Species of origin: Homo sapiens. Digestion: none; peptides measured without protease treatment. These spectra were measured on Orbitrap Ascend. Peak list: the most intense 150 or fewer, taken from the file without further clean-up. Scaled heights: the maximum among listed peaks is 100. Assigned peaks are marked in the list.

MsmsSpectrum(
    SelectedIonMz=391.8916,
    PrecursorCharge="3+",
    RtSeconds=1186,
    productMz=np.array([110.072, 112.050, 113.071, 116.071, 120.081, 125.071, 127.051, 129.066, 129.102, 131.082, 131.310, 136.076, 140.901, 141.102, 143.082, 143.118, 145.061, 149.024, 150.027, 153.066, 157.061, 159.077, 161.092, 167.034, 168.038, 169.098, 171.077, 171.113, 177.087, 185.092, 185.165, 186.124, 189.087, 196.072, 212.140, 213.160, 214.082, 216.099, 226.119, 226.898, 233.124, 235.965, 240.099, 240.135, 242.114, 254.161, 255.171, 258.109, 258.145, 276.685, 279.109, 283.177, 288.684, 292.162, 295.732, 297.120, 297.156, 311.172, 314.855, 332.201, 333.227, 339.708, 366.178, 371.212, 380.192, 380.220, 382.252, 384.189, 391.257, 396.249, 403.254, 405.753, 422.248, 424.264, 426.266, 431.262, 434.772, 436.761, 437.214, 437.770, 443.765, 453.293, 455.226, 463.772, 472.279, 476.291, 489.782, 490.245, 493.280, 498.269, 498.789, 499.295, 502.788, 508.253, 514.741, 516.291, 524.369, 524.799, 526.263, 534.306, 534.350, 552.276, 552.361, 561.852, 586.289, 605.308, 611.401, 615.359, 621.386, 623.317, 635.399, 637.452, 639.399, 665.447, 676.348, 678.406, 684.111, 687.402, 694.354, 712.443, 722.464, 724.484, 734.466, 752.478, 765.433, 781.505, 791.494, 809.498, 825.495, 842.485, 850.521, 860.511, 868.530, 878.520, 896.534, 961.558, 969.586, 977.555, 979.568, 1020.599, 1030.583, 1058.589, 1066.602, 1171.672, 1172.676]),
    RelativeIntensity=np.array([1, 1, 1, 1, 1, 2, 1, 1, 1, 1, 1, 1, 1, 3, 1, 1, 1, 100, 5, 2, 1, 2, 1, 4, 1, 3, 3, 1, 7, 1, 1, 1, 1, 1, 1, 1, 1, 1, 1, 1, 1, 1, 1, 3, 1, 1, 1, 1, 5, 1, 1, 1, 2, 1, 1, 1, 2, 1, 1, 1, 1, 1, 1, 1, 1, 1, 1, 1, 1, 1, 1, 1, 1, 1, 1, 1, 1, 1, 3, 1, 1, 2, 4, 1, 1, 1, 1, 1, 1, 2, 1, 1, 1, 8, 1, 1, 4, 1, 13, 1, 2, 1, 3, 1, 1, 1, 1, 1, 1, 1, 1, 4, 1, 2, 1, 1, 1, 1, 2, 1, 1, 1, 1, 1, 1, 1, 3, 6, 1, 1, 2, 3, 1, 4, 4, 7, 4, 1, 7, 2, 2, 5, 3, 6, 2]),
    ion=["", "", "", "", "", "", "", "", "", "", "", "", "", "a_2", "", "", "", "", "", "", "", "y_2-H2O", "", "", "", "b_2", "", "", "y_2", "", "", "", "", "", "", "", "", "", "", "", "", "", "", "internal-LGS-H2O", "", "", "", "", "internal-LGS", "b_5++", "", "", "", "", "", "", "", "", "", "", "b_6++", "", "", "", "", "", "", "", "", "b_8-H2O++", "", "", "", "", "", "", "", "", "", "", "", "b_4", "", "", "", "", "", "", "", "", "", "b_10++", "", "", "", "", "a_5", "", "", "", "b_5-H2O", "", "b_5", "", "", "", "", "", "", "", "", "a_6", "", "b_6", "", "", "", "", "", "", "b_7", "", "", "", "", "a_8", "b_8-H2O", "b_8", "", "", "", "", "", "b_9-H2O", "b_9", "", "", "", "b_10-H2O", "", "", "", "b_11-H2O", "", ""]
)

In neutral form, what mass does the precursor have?
M = (m/z − 1.00728) × 3 = 1172.653 Da.

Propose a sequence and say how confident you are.
APRKVLGSSTSA
Chance of being right: 0.99
Competing matches: none

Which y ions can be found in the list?
y2.

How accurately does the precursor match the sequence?
The theoretical m/z is 391.8911, which gives an error of +1.4 ppm.

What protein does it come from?
PCNA-associated factor (PCLAF, Q15004), residues 21 to 32.